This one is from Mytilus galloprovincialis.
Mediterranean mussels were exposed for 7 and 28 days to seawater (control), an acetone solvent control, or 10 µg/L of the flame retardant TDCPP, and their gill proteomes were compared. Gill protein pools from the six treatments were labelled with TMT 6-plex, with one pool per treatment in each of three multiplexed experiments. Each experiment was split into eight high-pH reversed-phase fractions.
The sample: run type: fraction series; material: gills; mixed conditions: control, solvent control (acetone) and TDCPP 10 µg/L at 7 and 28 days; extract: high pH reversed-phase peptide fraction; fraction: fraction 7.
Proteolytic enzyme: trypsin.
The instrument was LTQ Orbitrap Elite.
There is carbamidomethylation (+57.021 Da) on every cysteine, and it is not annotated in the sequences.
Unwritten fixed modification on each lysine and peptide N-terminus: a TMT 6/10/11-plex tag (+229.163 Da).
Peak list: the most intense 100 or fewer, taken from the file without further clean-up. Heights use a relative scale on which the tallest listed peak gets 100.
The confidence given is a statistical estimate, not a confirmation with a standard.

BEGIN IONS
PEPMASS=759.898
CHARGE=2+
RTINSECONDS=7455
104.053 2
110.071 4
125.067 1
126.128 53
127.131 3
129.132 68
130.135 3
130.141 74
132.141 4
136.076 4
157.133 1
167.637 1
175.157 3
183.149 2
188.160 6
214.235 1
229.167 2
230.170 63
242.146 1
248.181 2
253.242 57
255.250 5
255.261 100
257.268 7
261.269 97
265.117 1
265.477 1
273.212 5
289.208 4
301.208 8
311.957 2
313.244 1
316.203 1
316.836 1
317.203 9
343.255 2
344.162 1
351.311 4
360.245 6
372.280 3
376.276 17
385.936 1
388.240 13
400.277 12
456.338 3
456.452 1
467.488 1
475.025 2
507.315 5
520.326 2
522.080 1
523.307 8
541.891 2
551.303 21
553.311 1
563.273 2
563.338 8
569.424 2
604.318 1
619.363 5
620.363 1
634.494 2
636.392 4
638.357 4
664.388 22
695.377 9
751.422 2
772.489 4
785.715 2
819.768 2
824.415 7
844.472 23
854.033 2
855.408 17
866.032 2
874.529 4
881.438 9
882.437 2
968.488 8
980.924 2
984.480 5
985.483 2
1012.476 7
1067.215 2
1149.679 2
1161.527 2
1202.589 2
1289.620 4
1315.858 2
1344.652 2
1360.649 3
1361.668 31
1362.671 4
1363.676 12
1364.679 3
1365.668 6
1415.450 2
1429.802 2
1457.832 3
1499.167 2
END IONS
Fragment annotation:
104.053 → imm(M)
126.128 → reporter
127.131 → reporter
129.132 → reporter
130.135 → reporter
130.141 → reporter
136.076 → imm(Y)
230.170 → tag ion
289.208 → a1
317.203 → b1
360.245 → a2
376.276 → y1
388.240 → b2
507.315 → y2
523.307 → a3
551.303 → b3
636.392 → a4
638.357 → y3
664.388 → b4
695.377 → y4
824.415 → b5
855.408 → y5
881.438 → b6
882.437 → b6 M+1
968.488 → y6
984.480 → a7
985.483 → a7 M+1
1012.476 → b7
1202.589 → y8
Candidate: SAYLCGMMK
Confidence in the match: 99%
Alternatives: -
PTMs: only the fixed ones; Calculated monoisotopic mass: 1517.7810 Da; Explained intensity: 48%; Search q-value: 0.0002; Source protein: Heterogeneous nuclear ribonucleoprotein R (MGAL_10B033442, A0A8B6EPK5); Position in protein: 89-97